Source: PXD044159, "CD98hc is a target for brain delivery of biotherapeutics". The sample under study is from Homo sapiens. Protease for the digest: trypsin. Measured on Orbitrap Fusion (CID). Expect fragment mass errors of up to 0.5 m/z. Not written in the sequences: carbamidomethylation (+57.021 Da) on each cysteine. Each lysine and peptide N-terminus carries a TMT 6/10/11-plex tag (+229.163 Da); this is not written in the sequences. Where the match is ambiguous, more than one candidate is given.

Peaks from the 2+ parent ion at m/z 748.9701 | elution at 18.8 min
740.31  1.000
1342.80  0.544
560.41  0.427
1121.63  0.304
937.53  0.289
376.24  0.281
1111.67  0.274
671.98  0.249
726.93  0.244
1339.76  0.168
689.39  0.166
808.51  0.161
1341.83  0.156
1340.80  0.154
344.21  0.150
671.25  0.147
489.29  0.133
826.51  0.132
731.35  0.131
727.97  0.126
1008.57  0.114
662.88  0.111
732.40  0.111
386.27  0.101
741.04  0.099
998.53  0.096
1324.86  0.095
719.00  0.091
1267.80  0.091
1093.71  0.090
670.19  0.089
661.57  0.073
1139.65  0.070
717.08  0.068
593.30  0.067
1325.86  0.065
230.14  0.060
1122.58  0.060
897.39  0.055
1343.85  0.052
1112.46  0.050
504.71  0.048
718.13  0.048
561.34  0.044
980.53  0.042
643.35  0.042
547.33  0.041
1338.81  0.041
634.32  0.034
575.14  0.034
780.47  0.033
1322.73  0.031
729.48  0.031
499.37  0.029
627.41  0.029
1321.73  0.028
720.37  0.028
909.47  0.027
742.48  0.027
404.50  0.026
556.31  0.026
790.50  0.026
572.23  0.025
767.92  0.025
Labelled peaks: 376.24 -> y(1) | 386.27 -> b(1) | 489.29 -> y(2) | 499.37 -> b(2) | 547.33 -> y(8)-H2O(2+) | 556.31 -> y(8)(2+) | 560.41 -> y(3) | 561.34 -> y(3)+i | 643.35 -> a(4) | 689.39 -> y(4) | 740.31 -> parent-H2O(2+) | 780.47 -> a(5) | 790.50 -> b(5)-H2O | 808.51 -> b(5) | 826.51 -> y(5) | 897.39 -> y(6) | 909.47 -> a(6) | 937.53 -> b(6) | 998.53 -> y(7) | 1008.57 -> b(7) | 1093.71 -> a(8) or y(8)-H2O | 1111.67 -> y(8) | 1121.63 -> b(8) | 1122.58 -> b(8)+i
Proposed sequence: RITAHEALK, very high
Modifications: only the fixed ones
Precursor error: +1.1 ppm
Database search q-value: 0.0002
From protein: Calcium/calmodulin-dependent protein kinase type II subunit beta (CAMK2B, Q13554)
Protein's organism: Homo sapiens
Observed mass: 1495.926 Da